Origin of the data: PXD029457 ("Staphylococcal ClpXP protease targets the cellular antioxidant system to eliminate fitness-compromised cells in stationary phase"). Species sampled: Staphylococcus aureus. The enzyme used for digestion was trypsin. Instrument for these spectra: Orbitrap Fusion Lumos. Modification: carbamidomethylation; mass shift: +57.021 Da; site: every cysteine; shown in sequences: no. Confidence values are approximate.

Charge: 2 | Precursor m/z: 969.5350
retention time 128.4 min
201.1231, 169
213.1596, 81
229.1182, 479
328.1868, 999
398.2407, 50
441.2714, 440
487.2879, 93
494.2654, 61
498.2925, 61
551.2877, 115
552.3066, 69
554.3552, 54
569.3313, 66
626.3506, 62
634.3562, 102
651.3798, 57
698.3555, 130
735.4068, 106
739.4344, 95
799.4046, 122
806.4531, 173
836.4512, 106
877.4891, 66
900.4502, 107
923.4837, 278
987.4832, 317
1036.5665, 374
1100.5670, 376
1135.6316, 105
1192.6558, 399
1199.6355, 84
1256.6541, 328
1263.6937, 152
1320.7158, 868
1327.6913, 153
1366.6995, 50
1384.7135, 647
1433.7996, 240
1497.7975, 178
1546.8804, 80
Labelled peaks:
m/z 328.19: b3
m/z 1320.72: y14-CH4SO
m/z 1384.71: y14
m/z 229.12: b2
m/z 441.27: b4
m/z 1192.66: y12-CH4SO
m/z 1100.57: y10
m/z 1036.57: y10-CH4SO
m/z 1256.65: y12
m/z 987.48: y9
m/z 923.48: y9-CH4SO
m/z 1433.80: y15-CH4SO
m/z 1497.80: y15
m/z 201.12: a2
m/z 1327.69: y13
m/z 1263.69: y13-CH4SO
m/z 698.36: y6
m/z 799.40: y7
m/z 551.29: y5
m/z 900.45: y8
m/z 735.41: y7-CH4SO
m/z 836.45: y8-CH4SO
m/z 1135.63: y11-CH4SO
m/z 634.36: y6-CH4SO
m/z 739.43: b8
m/z 487.29: y5-CH4SO
m/z 1199.64: y11
m/z 213.16: internal IV
m/z 1546.88: y16-CH4SO
m/z 494.27: y4
m/z 554.36: b5
m/z 1366.70: y14-H2O
Putative IDs: {"DIVLIGAGVLSTTFGSM(ox)LK": 0.99}
Modified residues: oxidation on M17 | Elemental formula: C87H148N20O27S | Calculated mass: 1937.0544 Da | Precursor mass error: +0.6 ppm | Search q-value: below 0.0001 | Source protein: Probable malate:quinone oxidoreductase 2 (mqo2, P65424) | Position in protein: 8-26 | Precursor neutral mass: 1937.055 Da